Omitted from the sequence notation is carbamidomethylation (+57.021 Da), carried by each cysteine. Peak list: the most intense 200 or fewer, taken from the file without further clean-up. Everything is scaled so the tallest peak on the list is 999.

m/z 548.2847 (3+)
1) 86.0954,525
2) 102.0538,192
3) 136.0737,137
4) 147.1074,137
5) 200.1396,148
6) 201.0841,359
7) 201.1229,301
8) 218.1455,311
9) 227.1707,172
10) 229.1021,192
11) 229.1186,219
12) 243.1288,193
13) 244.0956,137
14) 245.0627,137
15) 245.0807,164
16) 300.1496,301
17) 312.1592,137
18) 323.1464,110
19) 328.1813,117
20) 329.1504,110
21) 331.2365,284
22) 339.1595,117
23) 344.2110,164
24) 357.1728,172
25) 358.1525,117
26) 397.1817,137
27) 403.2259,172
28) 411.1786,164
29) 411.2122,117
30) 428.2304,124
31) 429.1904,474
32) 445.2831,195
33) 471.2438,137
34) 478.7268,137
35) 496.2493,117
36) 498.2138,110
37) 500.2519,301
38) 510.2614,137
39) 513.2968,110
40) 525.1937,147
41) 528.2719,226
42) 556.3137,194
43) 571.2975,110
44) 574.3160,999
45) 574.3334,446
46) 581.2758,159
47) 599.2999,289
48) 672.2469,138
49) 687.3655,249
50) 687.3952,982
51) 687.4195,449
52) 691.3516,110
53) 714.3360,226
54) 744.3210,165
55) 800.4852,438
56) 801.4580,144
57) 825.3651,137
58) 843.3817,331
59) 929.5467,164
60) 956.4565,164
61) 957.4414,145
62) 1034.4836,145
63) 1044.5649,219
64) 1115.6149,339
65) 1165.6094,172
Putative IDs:
* AEVEVADELLENLAK 99%
Precursor mass error: -8.4 ppm
Bond coverage: 11 of 14
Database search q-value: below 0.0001
Protein match: Golgi to ER traffic protein 4 homolog (GET4, Q7L5D6)
Residues: 96-110
Protein's organism: Homo sapiens
Order not fixed by the main ion series: A1-E2, L13-K15
Ion assignments: 86.0954 (imm. L/I), 200.1396 (y2-18), 201.0841 (b2), 201.1229 (y2-17), 229.1186 (internal EV), 244.0956 (internal EN), 245.0807 (internal DE), 300.1496 (b3), 331.2365 (y3), 344.2110 (y6(2+)), 429.1904 (b4), 445.2831 (y4), 510.2614 (b5-18), 528.2719 (b5), 556.3137 (y5-18), 574.3160 (y5), 599.2999 (b6), 687.3952 (y6), 714.3360 (b7), 800.4852 (y7), 825.3651 (b8-18), 843.3817 (b8), 929.5467 (y8), 956.4565 (b9), 1044.5649 (y9), 1115.6149 (y10)

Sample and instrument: organism=Homo sapiens. Protein digestion was performed with trypsin. The mass spectrometer was TripleTOF 5600.